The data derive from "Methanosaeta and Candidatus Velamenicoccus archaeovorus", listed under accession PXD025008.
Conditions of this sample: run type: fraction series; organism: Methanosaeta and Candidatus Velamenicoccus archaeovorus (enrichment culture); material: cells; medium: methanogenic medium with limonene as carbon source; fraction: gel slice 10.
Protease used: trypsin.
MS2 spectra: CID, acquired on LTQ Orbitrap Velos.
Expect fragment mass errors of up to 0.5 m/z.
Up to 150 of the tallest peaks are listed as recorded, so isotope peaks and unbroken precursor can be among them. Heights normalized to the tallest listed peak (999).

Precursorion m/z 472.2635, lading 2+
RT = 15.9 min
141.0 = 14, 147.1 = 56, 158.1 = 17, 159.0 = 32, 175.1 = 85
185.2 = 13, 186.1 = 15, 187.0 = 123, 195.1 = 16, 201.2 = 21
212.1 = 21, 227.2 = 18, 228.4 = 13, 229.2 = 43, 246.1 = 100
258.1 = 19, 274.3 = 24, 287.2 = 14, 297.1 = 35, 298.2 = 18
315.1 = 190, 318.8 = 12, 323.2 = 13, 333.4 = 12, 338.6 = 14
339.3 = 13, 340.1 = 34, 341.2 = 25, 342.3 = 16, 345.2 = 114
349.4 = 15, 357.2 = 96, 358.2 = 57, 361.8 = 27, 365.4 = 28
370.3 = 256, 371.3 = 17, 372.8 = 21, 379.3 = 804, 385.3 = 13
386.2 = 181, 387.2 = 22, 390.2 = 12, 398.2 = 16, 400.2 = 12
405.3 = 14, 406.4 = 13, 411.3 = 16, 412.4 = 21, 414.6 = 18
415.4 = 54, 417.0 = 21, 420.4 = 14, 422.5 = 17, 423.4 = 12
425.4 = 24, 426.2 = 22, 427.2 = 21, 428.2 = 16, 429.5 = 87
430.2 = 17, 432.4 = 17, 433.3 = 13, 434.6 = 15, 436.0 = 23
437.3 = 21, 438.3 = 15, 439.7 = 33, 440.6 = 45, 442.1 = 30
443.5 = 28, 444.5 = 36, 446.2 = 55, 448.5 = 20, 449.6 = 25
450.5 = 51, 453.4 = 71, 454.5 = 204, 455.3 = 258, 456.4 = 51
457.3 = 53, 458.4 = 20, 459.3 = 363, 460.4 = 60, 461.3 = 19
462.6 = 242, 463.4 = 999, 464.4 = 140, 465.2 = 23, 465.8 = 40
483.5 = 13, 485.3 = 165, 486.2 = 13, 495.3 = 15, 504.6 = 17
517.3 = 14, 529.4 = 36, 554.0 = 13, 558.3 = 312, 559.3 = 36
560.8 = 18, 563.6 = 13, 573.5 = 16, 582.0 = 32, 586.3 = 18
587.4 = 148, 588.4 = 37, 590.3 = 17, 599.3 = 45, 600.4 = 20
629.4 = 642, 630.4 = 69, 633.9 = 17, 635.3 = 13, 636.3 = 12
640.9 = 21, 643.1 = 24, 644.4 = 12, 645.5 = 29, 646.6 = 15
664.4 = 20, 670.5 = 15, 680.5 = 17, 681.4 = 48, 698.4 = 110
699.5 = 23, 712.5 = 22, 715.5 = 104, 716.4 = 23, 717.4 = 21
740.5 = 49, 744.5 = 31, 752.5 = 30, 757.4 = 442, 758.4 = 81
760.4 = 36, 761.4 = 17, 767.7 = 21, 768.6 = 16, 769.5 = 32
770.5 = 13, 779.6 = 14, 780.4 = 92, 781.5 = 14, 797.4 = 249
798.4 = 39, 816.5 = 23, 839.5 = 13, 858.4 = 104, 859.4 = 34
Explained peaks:
y1: 147.1
y2: 246.1
y3: 345.2
y4: 459.3
y5: 558.3
y6: 629.4
y7: 757.4
y7++: 379.3
b2: 187.0
b3: 315.1
b4: 386.2
b5: 485.3
b6: 599.3
b7: 698.4
b8: 797.4
y2-NH3: 229.2
b3-H2O: 297.1
b7-NH3: 681.4
b8-NH3: 780.4
a2: 159.0
precursor-H2O++: 463.4
b4 isotope: 387.2
y4 isotope: 460.4
b5 isotope: 486.2
y5 isotope: 559.3
b6 isotope: 600.4
y6 isotope: 630.4
b7 isotope: 699.5
y7 isotope: 758.4
b8-NH3 isotope: 781.5
b8 isotope: 798.4
Candidates, best first:
- GEQAVNVVK - high
Mods: none
Elemental formula: C40H70N12O14
Monoisotopic mass: 942.5134 Da
Stretches of unproven order: G1-E2